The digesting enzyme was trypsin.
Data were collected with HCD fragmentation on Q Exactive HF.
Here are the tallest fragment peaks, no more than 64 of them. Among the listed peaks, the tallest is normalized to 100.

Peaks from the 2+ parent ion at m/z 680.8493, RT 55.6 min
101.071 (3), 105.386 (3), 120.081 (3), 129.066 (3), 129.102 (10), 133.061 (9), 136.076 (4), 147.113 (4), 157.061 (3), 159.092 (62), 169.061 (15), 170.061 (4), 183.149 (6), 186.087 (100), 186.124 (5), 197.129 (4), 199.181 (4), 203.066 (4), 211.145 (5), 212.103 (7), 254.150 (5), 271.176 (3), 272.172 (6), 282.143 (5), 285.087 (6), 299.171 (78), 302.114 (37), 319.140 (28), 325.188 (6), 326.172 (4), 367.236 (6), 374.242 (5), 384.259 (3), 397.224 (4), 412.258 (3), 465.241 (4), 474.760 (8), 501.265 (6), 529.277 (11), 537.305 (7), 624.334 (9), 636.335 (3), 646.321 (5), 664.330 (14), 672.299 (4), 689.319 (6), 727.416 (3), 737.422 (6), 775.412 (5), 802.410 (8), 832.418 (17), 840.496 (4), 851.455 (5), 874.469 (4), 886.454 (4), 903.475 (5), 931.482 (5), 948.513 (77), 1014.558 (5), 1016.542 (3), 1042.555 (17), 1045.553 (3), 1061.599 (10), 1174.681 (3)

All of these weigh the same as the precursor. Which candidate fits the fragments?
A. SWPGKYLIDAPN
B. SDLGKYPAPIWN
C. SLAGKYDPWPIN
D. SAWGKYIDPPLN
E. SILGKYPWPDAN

Select B (SDLGKYPAPIWN). Matching the b and y ions to the spectrum gives 1 for A, 10 for B, 3 for C, 2 for D and 2 for E.

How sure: 99%
Matched peaks:
y_1+	133.061
imm. Y	136.076
imm. W	159.092
b_2+	203.066
y_2-NH3+	302.114
y_2+	319.140
int(PIW)	397.224
b_9++	465.241
b_5+	501.265
y_4+	529.277
a_6+	636.335
b_6-H2O+	646.321
b_6+	664.330
b_8+	832.418
a_10+	1014.558
b_10+	1042.555
y_9+	1045.553
Probably co-isolated: GQLLPNLSYNIK (2+), giving y_1+ 147.113, b_2+ 186.087, b_3+ 299.171, y_3+ 374.242, b_4+ 412.258, y_4+ 537.305, y_5+ 624.334, y_6+ 737.422, y_8+ 948.513, y_9+ 1061.599, y_10+ 1174.681